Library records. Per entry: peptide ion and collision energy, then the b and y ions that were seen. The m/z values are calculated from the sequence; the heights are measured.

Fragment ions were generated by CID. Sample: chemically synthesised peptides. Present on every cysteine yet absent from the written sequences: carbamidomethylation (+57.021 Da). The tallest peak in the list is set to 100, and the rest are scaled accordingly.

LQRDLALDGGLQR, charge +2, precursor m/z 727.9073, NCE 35
242.150 ... 1.4 = b2
303.178 ... 0.8 = y2
323.169 ... 0.1 = y6^2+
349.203 ... 0.3 = b6^2+
379.711 ... 0.1 = y7^2+
398.251 ... 2.6 = b3
415.230 ... 0.5 = y8^2+
416.262 ... 4.3 = y3
463.259 ... 0.1 = b8^2+
473.283 ... 1.2 = y4
513.278 ... 13.4 = b4
520.280 ... 0.6 = b10^2+
530.305 ... 100.0 = y5
576.822 ... 0.2 = b11^2+
607.336 ... 3.8 = y11^2+
626.362 ... 1.8 = b5
645.331 ... 5.9 = y6
671.365 ... 1.8 = y12^2+
697.399 ... 3.1 = b6
758.416 ... 3.7 = y7
810.483 ... 4.5 = b7
829.453 ... 5.7 = y8
925.510 ... 86.9 = b8
942.537 ... 11.8 = y9
982.532 ... 1.2 = b9
1039.553 ... 6.0 = b10
1057.564 ... 6.0 = y10
1152.637 ... 2.9 = b11
1213.665 ... 0.1 = y11
1280.696 ... 4.7 = b12

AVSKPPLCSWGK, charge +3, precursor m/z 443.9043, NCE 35
147.113 ... 0.2 = y1
171.113 ... 5.8 = b2
195.610 ... 0.1 = y3^2+
204.134 ... 0.1 = y2
239.126 ... 0.1 = y4^2+
242.150 ... 0.1 = b5^2+
258.145 ... 0.3 = b3
290.676 ... 0.4 = b6^2+
319.142 ... 0.8 = y5^2+
347.218 ... 0.5 = b7^2+
375.684 ... 0.1 = y6^2+
386.240 ... 0.2 = b4
390.214 ... 0.3 = y3
424.210 ... 0.1 = y7^2+
427.234 ... 1.1 = b8^2+
470.750 ... 0.6 = b9^2+
472.737 ... 1.5 = y8^2+
477.246 ... 2.2 = y4
483.293 ... 0.1 = b5
536.784 ... 1.0 = y9^2+
580.300 ... 100.0 = y10^2+
580.345 ... 100.0 = b6
592.300 ... 1.6 = b11^2+
629.834 ... 1.5 = y11^2+
637.276 ... 1.9 = y5
693.429 ... 0.1 = b7
750.360 ... 0.1 = y6
847.413 ... 0.1 = y7
853.460 ... 0.1 = b8
944.466 ... 1.0 = y8

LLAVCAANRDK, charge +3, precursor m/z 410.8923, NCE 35
147.113 ... 0.7 = y1
227.175 ... 8.4 = b2
262.140 ... 0.3 = y2
298.213 ... 1.0 = b3
302.164 ... 0.5 = y5^2+
337.683 ... 0.5 = y6^2+
397.281 ... 0.6 = b4
417.698 ... 1.4 = y7^2+
467.232 ... 4.8 = y8^2+
485.269 ... 0.6 = b9^2+
502.751 ... 100.0 = y9^2+
532.284 ... 0.5 = y4
542.782 ... 1.4 = b10^2+
557.312 ... 0.3 = b5
559.293 ... 12.1 = y10^2+
603.321 ... 0.2 = y5
628.349 ... 0.1 = b6
674.358 ... 0.4 = y6
699.386 ... 0.1 = b7
813.429 ... 0.1 = b8
834.389 ... 0.1 = y7
1117.578 ... 0.1 = y10

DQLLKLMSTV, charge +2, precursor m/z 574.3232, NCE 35
219.134 ... 12.0 = y2
244.093 ... 34.6 = b2
306.166 ... 30.0 = y3
356.224 ... 2.4 = b6^2+
357.177 ... 26.2 = b3
396.238 ... 1.3 = y7^2+
421.744 ... 4.9 = b7^2+
437.206 ... 10.7 = y4
465.260 ... 4.8 = b8^2+
470.261 ... 42.2 = b4
515.784 ... 56.1 = b9^2+
550.291 ... 21.9 = y5
598.356 ... 7.5 = b5
678.385 ... 64.2 = y6
711.440 ... 17.9 = b6
791.470 ... 54.3 = y7
842.480 ... 100.0 = b7
904.554 ... 53.2 = y8
929.512 ... 22.7 = b8
1030.560 ... 14.5 = b9
1032.612 ... 1.9 = y9

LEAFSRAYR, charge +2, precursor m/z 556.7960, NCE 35
175.119 ... 5.5 = y1
243.134 ... 12.4 = b2
283.164 ... 0.3 = y4^2+
314.171 ... 5.0 = b3
326.680 ... 0.9 = y5^2+
338.182 ... 3.1 = y2
352.690 ... 0.1 = b6^2+
388.208 ... 0.2 = b7^2+
400.214 ... 2.2 = y6^2+
409.219 ... 7.0 = y3
435.733 ... 100.0 = y7^2+
461.239 ... 0.8 = b4
469.740 ... 0.2 = b8^2+
500.254 ... 3.6 = y8^2+
548.271 ... 22.6 = b5
565.320 ... 0.3 = y4
652.353 ... 2.0 = y5
704.373 ... 3.3 = b6
775.410 ... 2.7 = b7
799.421 ... 1.2 = y6
870.458 ... 2.0 = y7
938.473 ... 18.3 = b8
999.501 ... 0.3 = y8

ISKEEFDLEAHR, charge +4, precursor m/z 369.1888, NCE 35
128.410 ... 1.7 = y3^3+
156.593 ... 24.2 = y2^2+
165.113 ... 0.3 = b3^2+
171.424 ... 3.4 = y4^3+
175.119 ... 20.4 = y1
192.111 ... 50.8 = y3^2+
201.123 ... 26.2 = b2
209.119 ... 3.0 = y5^3+
229.634 ... 7.1 = b4^2+
247.461 ... 1.6 = y6^3+
256.632 ... 10.2 = y4^2+
294.155 ... 7.3 = b5^2+
296.484 ... 6.3 = y7^3+
312.178 ... 29.2 = y2
313.174 ... 100.0 = y5^2+
329.218 ... 11.3 = b3
339.498 ... 2.1 = y8^3+
367.690 ... 0.1 = b6^2+
370.688 ... 1.4 = y6^2+
382.512 ... 4.8 = y9^3+
383.215 ... 66.8 = y3
433.879 ... 4.7 = b11^3+
481.745 ... 13.3 = b8^2+
508.743 ... 13.0 = y8^2+
512.258 ... 43.5 = y4
546.266 ... 19.1 = b9^2+
573.265 ... 54.5 = y9^2+
581.785 ... 1.0 = b10^2+
587.304 ... 4.0 = b5
625.342 ... 7.7 = y5
637.312 ... 1.1 = y10^2+
650.314 ... 2.4 = b11^2+
734.372 ... 1.2 = b6
740.369 ... 2.2 = y6